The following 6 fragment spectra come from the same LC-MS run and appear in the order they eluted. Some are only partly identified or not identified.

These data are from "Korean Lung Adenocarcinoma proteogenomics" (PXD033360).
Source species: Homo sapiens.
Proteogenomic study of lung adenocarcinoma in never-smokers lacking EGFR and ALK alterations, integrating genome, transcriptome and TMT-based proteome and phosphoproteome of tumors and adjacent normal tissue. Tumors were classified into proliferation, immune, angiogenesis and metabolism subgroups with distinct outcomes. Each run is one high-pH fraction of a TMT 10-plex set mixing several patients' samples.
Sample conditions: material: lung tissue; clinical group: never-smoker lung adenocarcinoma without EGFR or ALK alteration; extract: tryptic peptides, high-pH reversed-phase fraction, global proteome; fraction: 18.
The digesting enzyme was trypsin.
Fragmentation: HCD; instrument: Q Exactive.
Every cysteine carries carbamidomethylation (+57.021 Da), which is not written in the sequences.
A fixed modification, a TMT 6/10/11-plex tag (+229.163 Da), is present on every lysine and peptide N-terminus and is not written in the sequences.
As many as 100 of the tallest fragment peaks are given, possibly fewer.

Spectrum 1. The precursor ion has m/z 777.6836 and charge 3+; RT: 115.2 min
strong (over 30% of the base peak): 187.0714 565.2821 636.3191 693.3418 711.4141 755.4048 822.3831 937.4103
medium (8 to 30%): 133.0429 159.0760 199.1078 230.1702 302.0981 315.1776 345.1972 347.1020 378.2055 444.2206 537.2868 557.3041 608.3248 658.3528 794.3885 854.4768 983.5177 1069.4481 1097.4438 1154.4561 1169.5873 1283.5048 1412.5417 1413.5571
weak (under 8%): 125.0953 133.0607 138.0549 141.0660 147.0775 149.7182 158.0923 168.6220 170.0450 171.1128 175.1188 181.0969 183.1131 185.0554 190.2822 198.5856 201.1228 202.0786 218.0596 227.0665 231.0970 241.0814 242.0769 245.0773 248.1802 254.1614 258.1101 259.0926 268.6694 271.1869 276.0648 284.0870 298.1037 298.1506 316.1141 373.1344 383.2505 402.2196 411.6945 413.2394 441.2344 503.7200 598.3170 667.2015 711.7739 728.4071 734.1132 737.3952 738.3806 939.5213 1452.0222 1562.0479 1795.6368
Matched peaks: Imm-C(cam) = 133.0429, y1-NH3+ = 158.0923, y1+ = 175.1188, cleaved tag = 230.1702, int(AGE) = 258.1101, int(GED-H2O) = 284.0870, int(GEE-H2O) = 298.1037, int(GED) = 302.0981, y3-CH4SO+ = 315.1776, int(GEE) = 316.1141, b1+ = 345.1972, int(CGE) = 347.1020, int(AGED) = 373.1344, b2+ = 402.2196, int(PTIE) = 441.2344, y4-CH4SO+ = 444.2206, a3+ = 537.2868, y5-CH4SO+ = 557.3041, b3+ = 565.2821, a4+ = 608.3248, b4+ = 636.3191, y6-CH4SO+ = 658.3528, b5+ = 693.3418, y7-CH4SO+ = 755.4048, a6+ = 794.3885, b6+ = 822.3831, y8-CH4SO+ = 854.4768, b7+ = 937.4103, y9-CH4SO+ = 983.5177, a8+ = 1069.4481, b8+ = 1097.4438, b9+ = 1154.4561, y11-CH4SO+ = 1169.5873, b10+ = 1283.5048, b11+ = 1412.5417, b11+ isotope = 1413.5571
Peptide call: DGYAGEDCGEEVPTIEGM(ox)R picked at isotope +1 - 80% / DGYAGEDCGEEVP(ox)TIEGMR picked at isotope +1 - 10%
Too few site-determining ions to place the modification firmly.
Taxon: Homo sapiens
Precursor neutral mass: 2330.029 Da (M+1 peak)

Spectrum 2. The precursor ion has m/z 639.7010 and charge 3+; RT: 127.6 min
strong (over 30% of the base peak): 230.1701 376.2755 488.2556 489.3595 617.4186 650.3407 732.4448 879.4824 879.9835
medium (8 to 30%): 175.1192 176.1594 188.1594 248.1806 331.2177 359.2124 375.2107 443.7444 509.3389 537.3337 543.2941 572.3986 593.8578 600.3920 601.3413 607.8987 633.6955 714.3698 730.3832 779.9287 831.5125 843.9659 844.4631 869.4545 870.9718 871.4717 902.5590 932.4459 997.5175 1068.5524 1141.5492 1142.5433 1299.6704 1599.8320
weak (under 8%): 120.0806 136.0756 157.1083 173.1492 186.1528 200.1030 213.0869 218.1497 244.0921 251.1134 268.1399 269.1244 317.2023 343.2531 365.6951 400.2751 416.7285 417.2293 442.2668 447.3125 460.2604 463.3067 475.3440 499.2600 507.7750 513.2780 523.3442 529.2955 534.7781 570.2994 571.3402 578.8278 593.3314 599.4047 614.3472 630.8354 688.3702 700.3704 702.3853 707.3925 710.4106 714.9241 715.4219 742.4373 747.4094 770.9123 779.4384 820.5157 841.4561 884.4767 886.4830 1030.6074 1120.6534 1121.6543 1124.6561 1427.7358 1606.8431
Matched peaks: int(QA) = 200.1030, cleaved tag = 230.1701, int(DQ) = 244.0921, a1+ = 331.2177, b1+ = 359.2124, y1+ = 376.2755, b5++ = 443.7444, a2+ = 460.2604, b2+ = 488.2556, y2+ = 489.3595, b6-NH3++ = 499.2600, b6++ = 507.7750, b7-NH3++ = 534.7781, b7++ = 543.2941, y8++ = 593.8578, y3-H2O+ = 599.4047, y3-NH3+ = 600.3920, b3+ = 601.3413, y3+ = 617.4186, parent-NH3+++ = 633.6955, b9++ = 650.3407, a4+ = 702.3853, b10++ = 714.3698, y10++ = 714.9241, y4-NH3+ = 715.4219, b4+ = 730.3832, y4+ = 732.4448, b11++ = 770.9123, y11++ = 779.4384, y5+ = 831.5125, b5-NH3+ = 869.4545, b5+ = 886.4830, y6+ = 902.5590, b6-NH3+ = 997.5175, y7+ = 1030.6074, b7-NH3+ = 1068.5524, b9+ = 1299.6704, b10+ = 1427.7358
Peptide call: EELERQAVDQIK picked at isotope +1 - 99%
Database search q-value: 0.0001
Taxon: Homo sapiens
Precursor neutral mass: 1916.081 Da (M+1 peak)

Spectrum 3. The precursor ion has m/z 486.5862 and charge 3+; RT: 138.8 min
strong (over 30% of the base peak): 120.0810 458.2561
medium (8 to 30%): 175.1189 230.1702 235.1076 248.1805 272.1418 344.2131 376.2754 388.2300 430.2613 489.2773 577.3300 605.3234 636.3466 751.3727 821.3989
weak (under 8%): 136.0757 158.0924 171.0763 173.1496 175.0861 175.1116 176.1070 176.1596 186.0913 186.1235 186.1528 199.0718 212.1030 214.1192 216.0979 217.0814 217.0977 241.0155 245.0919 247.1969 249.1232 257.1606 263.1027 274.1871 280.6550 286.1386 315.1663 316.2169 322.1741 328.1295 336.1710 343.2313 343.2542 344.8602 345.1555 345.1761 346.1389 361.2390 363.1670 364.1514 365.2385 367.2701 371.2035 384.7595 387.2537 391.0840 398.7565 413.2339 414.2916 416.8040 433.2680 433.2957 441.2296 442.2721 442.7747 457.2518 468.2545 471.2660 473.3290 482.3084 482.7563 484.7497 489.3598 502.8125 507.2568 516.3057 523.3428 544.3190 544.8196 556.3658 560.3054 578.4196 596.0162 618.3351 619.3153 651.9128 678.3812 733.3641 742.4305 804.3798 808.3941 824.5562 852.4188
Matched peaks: Imm-F = 120.0810, y1-NH3+ = 158.0924, y1+ = 175.1189, int(NV-CO) = 186.1235, int(TD-H2O) = 199.0718, int(NV) = 214.1192, int(TN) = 216.0979, int(TD) = 217.0814, cleaved tag = 230.1702, int(DF-CO) = 235.1076, int(FT) = 249.1232, y2-NH3+ = 257.1606, int(DF) = 263.1027, y2+ = 274.1871, int(TNV) = 315.1663, a1+ = 316.2169, b1+ = 344.2131, int(NFT-H2O) = 345.1555, int(FTD-H2O) = 346.1389, int(NFT) = 363.1670, int(FTD) = 364.1514, y3-NH3+ = 371.2035, y3+ = 388.2300, a2+ = 430.2613, b2-NH3+ = 441.2296, b2+ = 458.2561, y4-H2O+ = 471.2660, y4+ = 489.2773, a3+ = 577.3300, b3+ = 605.3234, y5-H2O+ = 618.3351, y5-NH3+ = 619.3153, y5+ = 636.3466, y6-H2O+ = 733.3641, y6+ = 751.3727, b5-NH3+ = 804.3798, b5+ = 821.3989, y7+ = 852.4188
Peptide call: NNFTDFTNVR picked at isotope +1 - 99%
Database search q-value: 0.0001
Taxon: Homo sapiens
Precursor neutral mass: 1456.737 Da (M+1 peak)

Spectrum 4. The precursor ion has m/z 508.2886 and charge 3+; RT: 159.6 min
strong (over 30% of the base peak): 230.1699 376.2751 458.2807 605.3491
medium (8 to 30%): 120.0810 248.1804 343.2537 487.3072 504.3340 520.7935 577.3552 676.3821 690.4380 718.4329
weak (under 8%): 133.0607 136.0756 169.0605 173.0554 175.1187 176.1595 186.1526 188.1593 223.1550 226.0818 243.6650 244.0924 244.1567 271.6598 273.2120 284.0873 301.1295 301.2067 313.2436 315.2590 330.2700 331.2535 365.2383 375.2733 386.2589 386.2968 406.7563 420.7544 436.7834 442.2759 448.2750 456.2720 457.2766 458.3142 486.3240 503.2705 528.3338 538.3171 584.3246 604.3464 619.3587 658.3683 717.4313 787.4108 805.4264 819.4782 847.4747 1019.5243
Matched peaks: Imm-F = 120.0810, int(GD) = 173.0554, cleaved tag = 230.1699, int(DQ) = 244.0924, y2-NH3++ = 244.1567, a1+ = 315.2590, b1+ = 343.2537, y1+ = 376.2751, b2+ = 458.2807, y2-H2O+ = 486.3240, y2-NH3+ = 487.3072, y2+ = 504.3340, a3+ = 577.3552, b3+ = 605.3491, y3+ = 619.3587, y4-H2O+ = 658.3683, y4+ = 676.3821, a4+ = 690.4380, b4+ = 718.4329, y5-H2O+ = 787.4108, y5+ = 805.4264, a5+ = 819.4782, b5+ = 847.4747, b7+ = 1019.5243
Peptide call: LDFLEGDQK - 99%
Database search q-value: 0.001
Taxon: Homo sapiens
Precursor neutral mass: 1521.844 Da

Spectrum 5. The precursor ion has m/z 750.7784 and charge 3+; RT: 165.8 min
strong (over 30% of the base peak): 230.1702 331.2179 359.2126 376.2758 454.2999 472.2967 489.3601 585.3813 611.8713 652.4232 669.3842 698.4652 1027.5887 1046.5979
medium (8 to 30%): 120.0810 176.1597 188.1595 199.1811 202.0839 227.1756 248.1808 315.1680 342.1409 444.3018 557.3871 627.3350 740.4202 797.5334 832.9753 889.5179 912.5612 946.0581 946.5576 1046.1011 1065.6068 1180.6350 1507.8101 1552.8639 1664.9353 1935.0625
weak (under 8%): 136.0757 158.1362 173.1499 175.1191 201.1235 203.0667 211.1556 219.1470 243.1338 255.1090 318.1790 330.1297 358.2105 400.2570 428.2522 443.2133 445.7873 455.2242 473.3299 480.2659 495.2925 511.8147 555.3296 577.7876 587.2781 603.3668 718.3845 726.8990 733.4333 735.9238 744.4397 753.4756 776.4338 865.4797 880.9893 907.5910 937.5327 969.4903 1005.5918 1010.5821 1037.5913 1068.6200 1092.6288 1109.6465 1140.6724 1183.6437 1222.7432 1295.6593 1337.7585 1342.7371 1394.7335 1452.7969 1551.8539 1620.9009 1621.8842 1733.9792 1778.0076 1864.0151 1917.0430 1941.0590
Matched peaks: Imm-Y = 136.0757, int(II-CO) = 199.1811, int(LS) = 201.1235, int(SD) = 203.0667, int(II) = 227.1756, cleaved tag = 230.1702, int(VDD) = 330.1297, a1+ = 331.2179, b1+ = 359.2126, y1+ = 376.2758, int(LVDD) = 443.2133, a2+ = 444.3018, y5-NH3++ = 445.7873, y5++ = 454.2999, b2+ = 472.2967, y2+ = 489.3601, y6++ = 511.8147, y7++ = 555.3296, a3+ = 557.3871, b3+ = 585.3813, y8++ = 611.8713, y3+ = 652.4232, y9++ = 669.3842, b4+ = 698.4652, y10-NH3++ = 718.3845, y10++ = 726.8990, parent-H2O+++ = 744.4397, y11++ = 776.4338, b5+ = 797.5334, y12++ = 832.9753, b13++ = 880.9893, y13++ = 889.5179, y5+ = 907.5910, b6+ = 912.5612, b14++ = 937.5327, y14++ = 946.0581, y14++ isotope = 946.5576, y6-NH3+ = 1005.5918, b7+ = 1027.5887, y7-NH3+ = 1092.6288, y7+ = 1109.6465, b8+ = 1140.6724, y8+ = 1222.7432, y9+ = 1337.7585, b10+ = 1342.7371, y10+ = 1452.7969, y11+ = 1551.8539, y11+ isotope = 1552.8639, y12+ = 1664.9353
Peptide call: EIILVDDLSDRVYLK picked at isotope +1 - 99%
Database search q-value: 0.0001
Taxon: Homo sapiens
Precursor neutral mass: 2249.313 Da (M+1 peak)

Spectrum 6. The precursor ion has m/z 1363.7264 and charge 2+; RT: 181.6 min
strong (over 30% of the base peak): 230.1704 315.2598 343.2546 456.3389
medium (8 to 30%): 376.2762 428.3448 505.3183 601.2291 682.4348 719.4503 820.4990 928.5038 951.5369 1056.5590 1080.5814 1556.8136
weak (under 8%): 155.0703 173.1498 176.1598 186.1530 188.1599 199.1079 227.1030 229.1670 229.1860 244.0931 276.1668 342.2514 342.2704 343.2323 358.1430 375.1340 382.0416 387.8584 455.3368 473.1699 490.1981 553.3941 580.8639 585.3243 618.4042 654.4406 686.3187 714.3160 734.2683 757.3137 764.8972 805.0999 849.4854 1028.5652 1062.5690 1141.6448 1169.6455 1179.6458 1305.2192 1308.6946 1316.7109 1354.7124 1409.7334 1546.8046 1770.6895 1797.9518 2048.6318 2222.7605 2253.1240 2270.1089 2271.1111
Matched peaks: int(PE-CO) = 199.1079, int(PE) = 227.1030, cleaved tag = 230.1704, int(DQ) = 244.0931, a1+ = 315.2598, b1+ = 343.2546, int(PEM) = 358.1430, int(MDQ) = 375.1340, y1+ = 376.2762, a2+ = 428.3448, b2+ = 456.3389, int(PEMD) = 473.1699, y2+ = 505.3183, b3+ = 553.3941, int(PEMDQ) = 601.2291, y3+ = 618.4042, a4+ = 654.4406, b4+ = 682.4348, int(PEMDQI) = 714.3160, y4+ = 719.4503, y5+ = 820.4990, b6+ = 928.5038, y6+ = 951.5369, a7+ = 1028.5652, b7+ = 1056.5590, y7-H2O+ = 1062.5690, y7+ = 1080.5814, a8+ = 1141.6448, b8+ = 1169.6455, y8+ = 1179.6458, y9+ = 1308.6946, b9+ = 1316.7109, parent-NH3++ = 1354.7124, y10+ = 1409.7334, b11+ = 1546.8046, y11+ = 1556.8136, y13+ = 1797.9518, y17+ = 2270.1089, y17+ isotope = 2271.1111
Peptide call: LIPEMDQIFTEVEMTTLEK picked at isotope +1 - 99%
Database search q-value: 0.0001
Taxon: Homo sapiens
Precursor neutral mass: 2725.438 Da (M+1 peak)